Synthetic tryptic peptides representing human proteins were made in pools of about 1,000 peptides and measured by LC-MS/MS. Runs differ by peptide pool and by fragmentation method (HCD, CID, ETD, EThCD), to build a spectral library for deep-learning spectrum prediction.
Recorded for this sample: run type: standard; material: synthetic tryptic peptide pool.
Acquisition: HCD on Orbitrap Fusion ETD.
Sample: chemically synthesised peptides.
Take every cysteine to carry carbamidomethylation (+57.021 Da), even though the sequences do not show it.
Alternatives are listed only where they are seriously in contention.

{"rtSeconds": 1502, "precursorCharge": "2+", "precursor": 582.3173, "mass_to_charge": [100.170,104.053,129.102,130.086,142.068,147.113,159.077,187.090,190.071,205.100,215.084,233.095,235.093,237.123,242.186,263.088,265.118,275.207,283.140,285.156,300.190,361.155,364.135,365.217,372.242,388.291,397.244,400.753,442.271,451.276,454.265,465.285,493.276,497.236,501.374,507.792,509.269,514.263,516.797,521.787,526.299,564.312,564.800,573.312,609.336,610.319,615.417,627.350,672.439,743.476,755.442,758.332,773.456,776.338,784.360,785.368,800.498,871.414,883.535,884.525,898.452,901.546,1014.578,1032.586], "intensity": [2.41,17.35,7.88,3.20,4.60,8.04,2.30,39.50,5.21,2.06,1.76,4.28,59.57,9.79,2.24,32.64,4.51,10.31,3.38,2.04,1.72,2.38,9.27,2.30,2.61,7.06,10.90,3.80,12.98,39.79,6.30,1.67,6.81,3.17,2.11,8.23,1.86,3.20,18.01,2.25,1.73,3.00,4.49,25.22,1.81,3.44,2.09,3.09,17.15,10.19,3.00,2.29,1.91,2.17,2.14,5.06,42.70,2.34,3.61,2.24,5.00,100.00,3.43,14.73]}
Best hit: MMTGAGNILKK [99%]
Modifications: none | Explained intensity: 77% | Cleavages seen: 10 of 10 | Neutral mass: 1162.620 Da
What each peak is:
imm. M	104.053
y_1-H2O	129.102
y_1-NH3	130.086
y_1	147.113
int(TG)	159.077
int(MT-CO)	205.100
int(MT-H2O)	215.084
int(MT)	233.095
a_2	235.093
int(LK)	242.186
b_2	263.088
y_2	275.207
int(GNI)	285.156
int(MTGA)	361.155
b_3	364.135
y_7++	372.242
y_3	388.291
y_8++	400.753
y_9-H2O++	442.271
y_9++	451.276
y_4	501.374
y_10-H2O++	507.792
b_10++	509.269
y_10++	516.797
prec-H2O++	573.312
y_5	615.417
y_6	672.439
y_7	743.476
b_8-H2O	758.332
b_8	776.338
y_8	800.498
b_9-H2O	871.414
y_9-H2O	883.535
y_9-NH3	884.525
y_9	901.546
y_10-H2O	1014.578
y_10	1032.586